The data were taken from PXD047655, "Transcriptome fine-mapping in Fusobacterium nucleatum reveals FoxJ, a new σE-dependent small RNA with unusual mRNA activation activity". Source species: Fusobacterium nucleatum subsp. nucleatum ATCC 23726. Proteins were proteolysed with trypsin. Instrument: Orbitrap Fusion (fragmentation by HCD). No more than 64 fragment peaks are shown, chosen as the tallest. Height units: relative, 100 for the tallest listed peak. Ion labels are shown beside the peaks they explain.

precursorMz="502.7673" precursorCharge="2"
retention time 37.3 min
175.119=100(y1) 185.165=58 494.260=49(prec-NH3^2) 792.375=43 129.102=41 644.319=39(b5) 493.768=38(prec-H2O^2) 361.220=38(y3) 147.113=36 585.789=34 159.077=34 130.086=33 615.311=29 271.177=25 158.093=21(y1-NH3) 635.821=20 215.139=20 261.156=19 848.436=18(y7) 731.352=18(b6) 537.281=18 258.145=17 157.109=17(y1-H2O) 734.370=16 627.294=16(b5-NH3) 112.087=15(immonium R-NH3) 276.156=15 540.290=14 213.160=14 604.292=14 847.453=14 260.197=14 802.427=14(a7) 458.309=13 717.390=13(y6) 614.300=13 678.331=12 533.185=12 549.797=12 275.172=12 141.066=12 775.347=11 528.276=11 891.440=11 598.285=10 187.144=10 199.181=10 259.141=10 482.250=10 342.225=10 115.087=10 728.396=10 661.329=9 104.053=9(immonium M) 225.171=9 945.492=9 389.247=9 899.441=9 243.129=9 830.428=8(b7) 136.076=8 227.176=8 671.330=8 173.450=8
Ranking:
- RMLQDSVR, highly likely, 90%
- IVNSSDEIK, less likely, 10%
Formula: C40H73N15O13S
Precursor error: -3.2 ppm
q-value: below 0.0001
Organism: Fusobacterium nucleatum
Probably mixed in: RISEEITR/2 at m/z 502.28, with 615.311 -> b5 | 728.396 -> b6 | 734.370 -> y6 | 847.453 -> y7